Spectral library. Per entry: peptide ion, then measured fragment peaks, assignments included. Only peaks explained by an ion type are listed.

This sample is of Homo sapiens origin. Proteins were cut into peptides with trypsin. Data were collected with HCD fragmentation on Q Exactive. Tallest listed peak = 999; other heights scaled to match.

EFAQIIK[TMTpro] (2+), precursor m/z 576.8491
101.071: 216 imm Q
102.055: 65 a1
120.081: 369 imm F
191.117: 41 int(FA-CO)
200.102: 478 int(AQ)
214.154: 92 int(QI-CO)
219.112: 49 int(FA)
242.149: 36 int(QI)
249.123: 611 a2
259.107: 160 b2-H2O
277.117: 278 b2
305.213: 167 intact tag
313.186: 56 int(AQI)
330.144: 259 b3-H2O
347.170: 189 int(FAQ)
348.155: 90 b3
451.319: 999 y1
458.202: 45 b4-H2O
476.213: 50 b4
564.403: 902 y2
677.486: 264 y3
788.519: 67 y4-NH3
805.543: 29 y4
Est. probability: 0.98

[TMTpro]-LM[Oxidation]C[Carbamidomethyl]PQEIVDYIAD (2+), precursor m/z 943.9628
102.055: 35 imm E
136.076: 354 imm Y
205.082: 28 y2
305.214: 37 intact tag
328.186: 63 int(IVD)
355.161: 349 int(PQE)
386.149: 62 int(C[Carbamidomethyl]PQ)
390.303: 43 a1
418.299: 161 b1
468.246: 48 int(PQEI)
501.336: 63 b2-CH4SO
515.193: 58 int(C[Carbamidomethyl]PQE)
565.334: 398 b2
661.366: 140 b3-CH4SO
682.341: 38 int(PQEIVD)
697.370: 116 a3
725.364: 999 b3
886.477: 43 b5-CH4SO
950.475: 134 b5
1015.520: 90 b6-CH4SO
1051.523: 27 a6
1079.518: 305 b6
1128.609: 27 b7-CH4SO
1192.602: 59 b7
1342.701: 51 b9-CH4SO
1406.702: 43 b9
Est. probability: 0.99

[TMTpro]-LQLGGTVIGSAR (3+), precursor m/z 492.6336
101.071: 188 imm Q
112.087: 58 imm R-NH3
158.092: 150 y1-NH3
159.076: 51 int(GT)
171.113: 60 int(LG)
175.119: 320 y1
198.087: 164 int(GGT-H2O)
216.098: 53 int(GGT)
229.129: 120 y2-NH3
305.214: 239 intact tag
333.188: 70 y3
373.183: 113 y4-NH3
390.209: 627 y4
390.304: 180 a1
418.298: 794 b1
486.269: 65 y5-NH3
503.293: 789 y5
518.363: 103 a2
546.357: 999 b2
602.361: 225 y6
659.441: 179 b3
703.410: 62 y7
716.463: 114 b4
760.427: 113 y8
773.482: 98 b5
799.440: 150 y9-H2O
817.452: 240 y9
856.522: 122 b6-H2O
874.530: 62 b6
930.536: 46 y10
Est. probability: 0.99

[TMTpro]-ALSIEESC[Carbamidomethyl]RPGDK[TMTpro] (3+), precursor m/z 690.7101
102.055: 186 imm E
112.087: 129 imm R-NH3
305.214: 768 intact tag
348.256: 343 a1
376.251: 999 b1
451.320: 847 y1
489.335: 503 b2
558.357: 172 b3-H2O
562.297: 214 y7(2+)
576.367: 527 b3
623.368: 172 y3
675.853: 139 b9(2+)
720.421: 762 y4
810.404: 306 b12(2+)
818.495: 270 b5
847.935: 110 y12(2+)
947.538: 114 b6
1381.671: 124 y9
1581.788: 138 y11
Est. probability: 0.99

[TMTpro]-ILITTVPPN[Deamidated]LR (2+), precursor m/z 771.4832
158.093: 34 y1-NH3
169.134: 18 int(VP-CO)
175.119: 194 y1
197.129: 32 int(VP)
201.124: 23 int(TV)
213.087: 19 int(PN[Deamidated])
271.177: 58 y2-NH3
288.203: 999 y2
305.214: 124 intact tag
310.140: 36 int(PPN[Deamidated])
385.220: 22 y3-H2O
386.204: 18 y3-NH3
390.304: 107 a1
403.231: 72 y3
418.299: 240 b1
483.256: 19 y4-NH3
531.383: 152 b2
580.309: 63 y5-NH3
597.336: 60 y5
644.468: 100 b3
745.516: 41 b4
828.552: 70 b5-H2O
846.564: 56 b5
898.503: 32 y8
927.621: 50 b6-H2O
945.632: 18 b6
1011.588: 21 y9
1124.669: 45 y10
Est. probability: 0.99

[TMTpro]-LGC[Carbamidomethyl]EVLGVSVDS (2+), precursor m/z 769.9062
102.054: 145 imm E
203.066: 125 y2-H2O
221.077: 181 y2
226.118: 106 int(GVS-H2O)
244.129: 67 int(GVS)
302.134: 102 y3-H2O
305.214: 150 intact tag
390.304: 74 a1
418.298: 245 b1
475.320: 141 b2
635.351: 210 b3
736.399: 119 a4
764.393: 999 b4
835.467: 143 a5
863.461: 692 b5
976.544: 140 b6
1033.567: 268 b7
Est. probability: 0.99